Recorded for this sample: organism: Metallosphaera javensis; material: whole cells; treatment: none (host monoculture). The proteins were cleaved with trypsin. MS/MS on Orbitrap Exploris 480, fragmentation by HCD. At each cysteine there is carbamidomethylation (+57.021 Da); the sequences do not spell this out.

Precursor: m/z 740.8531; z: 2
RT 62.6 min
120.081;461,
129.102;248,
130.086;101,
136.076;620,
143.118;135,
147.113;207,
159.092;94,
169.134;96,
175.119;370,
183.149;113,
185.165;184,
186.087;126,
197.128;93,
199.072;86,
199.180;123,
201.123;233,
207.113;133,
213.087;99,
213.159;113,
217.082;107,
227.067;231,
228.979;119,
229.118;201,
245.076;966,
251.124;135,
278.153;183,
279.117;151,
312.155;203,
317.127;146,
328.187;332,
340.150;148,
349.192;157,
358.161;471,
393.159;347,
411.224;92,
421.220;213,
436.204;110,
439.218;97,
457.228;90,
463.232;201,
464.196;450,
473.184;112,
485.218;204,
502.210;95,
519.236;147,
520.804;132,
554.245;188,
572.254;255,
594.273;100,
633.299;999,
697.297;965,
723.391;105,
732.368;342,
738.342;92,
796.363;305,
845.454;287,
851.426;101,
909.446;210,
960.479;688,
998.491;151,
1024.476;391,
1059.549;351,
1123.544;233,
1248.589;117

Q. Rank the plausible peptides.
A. EDIVDLVPDYM(ox)R - very strong

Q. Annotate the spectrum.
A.
- y(1), 175.119
- y(3), 485.218
- y(5), 697.297
- y(6), 796.363
- y(7), 909.446
- y(8), 1024.476
- y(9), 1123.544
- b(2), 245.076
- b(3), 358.161
- b(4), 457.228
- b(5), 572.254
- y(3)-CH4SO, 421.220
- y(5)-CH4SO, 633.299
- y(6)-CH4SO, 732.368
- y(7)-CH4SO, 845.454
- y(8)-CH4SO, 960.479
- y(9)-CH4SO, 1059.549
- b(2)-H2O, 227.067
- b(3)-H2O, 340.150
- b(4)-H2O, 439.218
- b(5)-H2O, 554.245
- a(2), 217.082
- internal-VPD, 312.155
- internal-DIV, 328.187
- Y immonium, 136.076

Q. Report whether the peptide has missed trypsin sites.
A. There are none.

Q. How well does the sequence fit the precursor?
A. Theory gives m/z 740.8530; the error is then +0.1 ppm.

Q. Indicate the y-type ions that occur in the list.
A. y1, y3, y5, y6, y7, y8 and y9.

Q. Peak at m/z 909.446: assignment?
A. That peak, m/z 909.446, is y(7): the last 7 residues (LVPDYMR), charge 1+.